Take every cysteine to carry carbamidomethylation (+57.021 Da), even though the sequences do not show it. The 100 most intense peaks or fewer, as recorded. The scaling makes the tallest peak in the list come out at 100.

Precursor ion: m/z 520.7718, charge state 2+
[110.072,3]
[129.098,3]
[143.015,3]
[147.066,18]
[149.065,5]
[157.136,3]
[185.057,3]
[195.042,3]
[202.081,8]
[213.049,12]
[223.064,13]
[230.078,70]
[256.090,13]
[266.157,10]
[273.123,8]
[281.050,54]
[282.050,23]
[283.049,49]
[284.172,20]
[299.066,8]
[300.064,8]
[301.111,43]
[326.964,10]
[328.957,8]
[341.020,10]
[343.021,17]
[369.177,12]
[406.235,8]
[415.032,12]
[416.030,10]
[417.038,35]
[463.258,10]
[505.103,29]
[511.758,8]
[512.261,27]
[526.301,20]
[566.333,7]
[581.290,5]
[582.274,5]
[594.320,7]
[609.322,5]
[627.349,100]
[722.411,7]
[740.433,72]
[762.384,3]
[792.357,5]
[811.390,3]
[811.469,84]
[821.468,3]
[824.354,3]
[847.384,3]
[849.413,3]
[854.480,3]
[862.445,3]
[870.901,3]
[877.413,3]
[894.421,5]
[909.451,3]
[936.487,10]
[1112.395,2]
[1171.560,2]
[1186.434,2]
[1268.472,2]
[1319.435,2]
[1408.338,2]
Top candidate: DNALTELHK, 99%
Intensity explained: 53%
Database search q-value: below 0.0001
Peak assignments: 110.072 imm H; 202.081 a2; 213.049 b2-NH3; 230.078 b2; 273.123 a3; 284.172 y2; 301.111 b3; 406.235 y7^2+; 463.258 y8^2+; 511.758 parent-H2O^2+; 512.261 parent-NH3^2+; 526.301 y4; 627.349 y5; 722.411 y6-H2O; 740.433 y6; 811.469 y7; 877.413 b8-NH3; 894.421 b8

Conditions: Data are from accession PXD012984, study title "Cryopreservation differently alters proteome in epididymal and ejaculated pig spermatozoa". Species sampled: Sus scrofa domesticus. The study compares the proteome of fresh and frozen-thawed boar spermatozoa taken from the cauda epididymis and from the ejaculate of the same boars, which differ in how well they survive freezing. Four sperm sources (fresh and frozen-thawed, epididymal and ejaculated) were quantified by SWATH with three technical replicates each. Proteins were cut into peptides with trypsin. Instrument: TripleTOF 5600.